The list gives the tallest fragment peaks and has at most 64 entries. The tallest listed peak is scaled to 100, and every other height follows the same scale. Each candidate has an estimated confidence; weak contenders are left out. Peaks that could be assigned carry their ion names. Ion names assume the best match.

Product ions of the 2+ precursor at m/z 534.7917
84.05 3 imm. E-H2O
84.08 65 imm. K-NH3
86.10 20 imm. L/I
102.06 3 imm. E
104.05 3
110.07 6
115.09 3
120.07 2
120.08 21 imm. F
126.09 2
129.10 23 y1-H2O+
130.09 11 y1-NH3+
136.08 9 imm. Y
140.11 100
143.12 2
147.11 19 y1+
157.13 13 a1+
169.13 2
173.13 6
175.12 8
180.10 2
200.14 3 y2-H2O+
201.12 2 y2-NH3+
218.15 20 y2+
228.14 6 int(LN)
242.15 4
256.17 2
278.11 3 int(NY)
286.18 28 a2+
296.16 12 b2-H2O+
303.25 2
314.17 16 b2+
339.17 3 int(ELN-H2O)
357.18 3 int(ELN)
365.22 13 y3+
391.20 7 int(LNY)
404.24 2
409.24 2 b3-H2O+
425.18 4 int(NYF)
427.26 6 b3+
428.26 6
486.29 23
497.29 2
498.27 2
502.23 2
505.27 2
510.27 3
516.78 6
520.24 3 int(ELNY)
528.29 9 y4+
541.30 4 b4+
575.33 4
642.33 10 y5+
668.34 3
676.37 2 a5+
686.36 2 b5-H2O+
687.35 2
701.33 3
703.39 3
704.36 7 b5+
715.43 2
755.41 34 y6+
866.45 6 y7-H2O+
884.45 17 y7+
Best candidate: K(prop)ELNYFAK
Confidence in the match: medium
Close rivals: (prop)-KELNYFAK, very low
Positional isomers that this scan does not fully resolve.
Protein match: Phosphoglycerate kinase 1 (PGK1, P00558)
Residues: 192-199
Precursor neutral mass: 1067.569 Da

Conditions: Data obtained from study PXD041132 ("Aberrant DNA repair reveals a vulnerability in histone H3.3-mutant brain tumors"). The sample derives from Homo sapiens. Proteins were digested with trypsin. Instrument: Q Exactive HF; fragmentation: HCD.